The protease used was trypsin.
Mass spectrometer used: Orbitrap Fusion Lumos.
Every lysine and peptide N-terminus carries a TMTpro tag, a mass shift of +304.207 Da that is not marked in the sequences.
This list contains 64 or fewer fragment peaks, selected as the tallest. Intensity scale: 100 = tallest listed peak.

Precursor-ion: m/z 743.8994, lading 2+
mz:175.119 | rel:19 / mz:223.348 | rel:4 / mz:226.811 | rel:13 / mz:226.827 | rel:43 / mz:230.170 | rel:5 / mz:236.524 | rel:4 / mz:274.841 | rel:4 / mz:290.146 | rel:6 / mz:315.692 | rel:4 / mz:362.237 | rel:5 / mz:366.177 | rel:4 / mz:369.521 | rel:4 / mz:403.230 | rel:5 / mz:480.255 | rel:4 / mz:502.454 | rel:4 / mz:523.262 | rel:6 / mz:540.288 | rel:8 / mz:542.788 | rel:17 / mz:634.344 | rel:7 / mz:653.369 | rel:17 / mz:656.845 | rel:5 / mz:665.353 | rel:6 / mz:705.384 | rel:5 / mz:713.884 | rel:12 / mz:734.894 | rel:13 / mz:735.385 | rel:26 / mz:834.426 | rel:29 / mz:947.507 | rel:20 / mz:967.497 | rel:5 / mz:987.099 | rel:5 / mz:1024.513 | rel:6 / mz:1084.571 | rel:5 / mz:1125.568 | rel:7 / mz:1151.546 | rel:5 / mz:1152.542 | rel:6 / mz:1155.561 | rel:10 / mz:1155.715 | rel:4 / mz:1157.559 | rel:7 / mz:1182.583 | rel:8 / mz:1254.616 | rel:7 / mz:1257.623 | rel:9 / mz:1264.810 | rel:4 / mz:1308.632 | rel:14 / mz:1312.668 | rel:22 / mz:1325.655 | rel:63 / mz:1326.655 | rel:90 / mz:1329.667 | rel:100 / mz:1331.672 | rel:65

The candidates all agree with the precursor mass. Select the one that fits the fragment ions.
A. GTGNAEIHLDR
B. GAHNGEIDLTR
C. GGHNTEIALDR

It's A: GTGNAEIHLDR.

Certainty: 0.99
Assignments: y1 at 175.12, y2 at 290.15, b1 at 362.24, HLD internal at 366.18, y3 at 403.23, y4-NH3 at 523.26, y4 at 540.29, b8++ at 542.79, b4 at 634.34, y5 at 653.37, b10++ at 656.85, b5 at 705.38, precursor-H2O++ at 734.89, precursor-NH3++ at 735.39, b6 at 834.43, b7 at 947.51, y8 at 967.50, y9 at 1024.51, b8 at 1084.57, y10 at 1125.57, b10 at 1312.67